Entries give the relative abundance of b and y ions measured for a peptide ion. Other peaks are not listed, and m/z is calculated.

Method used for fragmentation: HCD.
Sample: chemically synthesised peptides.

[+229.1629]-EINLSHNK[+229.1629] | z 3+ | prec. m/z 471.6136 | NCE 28
314.192 [380] [y3^2+], 357.708 [120] [y4^2+], 359.213 [30] [b1], 376.276 [160] [y1], 462.261 [110] [b6^2+], 471.272 [1000] [y6^2+],
490.319 [410] [y2], 519.282 [90] [b7^2+], 586.340 [210] [b3], 627.378 [120] [y3], 699.424 [140] [b4], 714.410 [50] [y4],
786.456 [260] [b5]

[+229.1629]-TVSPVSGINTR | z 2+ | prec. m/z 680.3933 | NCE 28
175.119 [400] [y1], 276.167 [70] [y2], 331.218 [650] [b1], 390.210 [70] [y3], 430.286 [740] [b2], 517.318 [820] [b3],
560.315 [70] [y5], 647.347 [140] [y6], 713.440 [350] [b5], 746.416 [60] [y7], 800.472 [210] [b6], 843.468 [870] [y8],
857.493 [380] [b7], 930.500 [1000] [y9], 970.577 [320] [b8], 1029.569 [640] [y10], 1084.620 [170] [b9], 1185.668 [190] [b10]

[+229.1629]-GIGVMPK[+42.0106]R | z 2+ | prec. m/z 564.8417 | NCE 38
175.119 [750] [y1], 287.192 [220] [b1], 345.224 [40] [y2], 400.276 [310] [b2], 442.277 [430] [y3], 457.297 [210] [b3],
556.366 [710] [b4], 573.318 [180] [y4], 672.386 [80] [y5], 687.406 [1000] [b5], 729.408 [420] [y6], 842.492 [170] [y7],
954.564 [250] [b7]

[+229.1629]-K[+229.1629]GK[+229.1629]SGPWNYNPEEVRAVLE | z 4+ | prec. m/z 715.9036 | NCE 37
148.060 [90] [y1], 261.145 [80] [y2], 294.218 [40] [b1^2+], 334.574 [10] [b3^3+], 363.585 [20] [b4^3+], 382.592 [100] [b5^3+],
414.943 [30] [b6^3+], 476.969 [190] [b7^3+], 501.357 [20] [b3^2+], 514.984 [1000] [b8^3+], 521.282 [50] [y9^2+], 544.873 [40] [b4^2+],
569.338 [190] [b9^3+], 573.384 [110] [b5^2+], 587.428 [60] [b1], 607.352 [270] [b10^3+], 621.911 [20] [b6^2+], 686.420 [170] [y6],
714.950 [90] [b7^2+], 771.972 [460] [b8^2+], 810.788 [20] [b15^3+], 815.462 [160] [y7], 834.467 [20] [b16^3+], 853.503 [70] [b9^2+],
867.490 [30] [b17^3+], 910.525 [110] [b10^2+], 944.505 [110] [y8], 1041.557 [450] [y9], 1155.600 [70] [y10], 1318.664 [30] [y11]